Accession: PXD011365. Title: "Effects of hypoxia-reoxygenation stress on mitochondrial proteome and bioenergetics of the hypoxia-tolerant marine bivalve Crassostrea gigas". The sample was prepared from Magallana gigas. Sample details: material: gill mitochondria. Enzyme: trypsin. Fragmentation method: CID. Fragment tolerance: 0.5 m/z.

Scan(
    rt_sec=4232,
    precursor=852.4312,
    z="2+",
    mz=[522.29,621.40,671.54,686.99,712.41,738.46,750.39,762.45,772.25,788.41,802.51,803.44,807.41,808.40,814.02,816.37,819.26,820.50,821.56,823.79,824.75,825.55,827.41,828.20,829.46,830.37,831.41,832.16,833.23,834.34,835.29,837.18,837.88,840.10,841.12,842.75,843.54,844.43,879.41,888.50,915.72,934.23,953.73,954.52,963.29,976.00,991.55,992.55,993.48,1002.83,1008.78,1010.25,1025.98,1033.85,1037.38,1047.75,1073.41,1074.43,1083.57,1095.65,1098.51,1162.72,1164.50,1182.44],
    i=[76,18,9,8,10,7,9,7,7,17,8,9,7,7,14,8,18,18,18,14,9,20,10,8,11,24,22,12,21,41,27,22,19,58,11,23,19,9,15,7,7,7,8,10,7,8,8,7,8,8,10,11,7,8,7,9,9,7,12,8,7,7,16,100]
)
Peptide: AIEDLGLLEEVPM(diox)DK
Match probability: 35%
Close rivals: none of these (65%)
Neutral mass: 1702.848 Da
Assigned peaks: 522.29 is y4, 825.55 is b8, 621.40 is y5, 879.41 is y7, 1083.57 is b10, 712.41 is b7, 954.52 is b9, 750.39 is y6, 1162.72 is y10, 807.41 is b8-H2O